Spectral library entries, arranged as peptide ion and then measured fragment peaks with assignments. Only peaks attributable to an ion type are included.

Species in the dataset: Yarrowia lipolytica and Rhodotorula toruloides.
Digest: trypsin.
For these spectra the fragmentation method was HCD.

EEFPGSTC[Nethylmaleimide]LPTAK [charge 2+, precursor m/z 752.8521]
120.080, int 56 [imm F]
147.112, int 6 [y1]
201.123, int 13 [y2-NH3]
231.096, int 28 [a2]
241.081, int 23 [b2-H2O]
259.091, int 100 [b2]
388.148, int 8 [b3-H2O]
416.251, int 17 [y4]
550.275, int 53 [y10 2+]
623.807, int 19 [y11 2+]
684.295, int 8 [internal PGSTC[Nethylmaleimide]L]
945.466, int 10 [y8]
1002.486, int 28 [y9]
1099.540, int 63 [y10]
Estimated confidence: near certain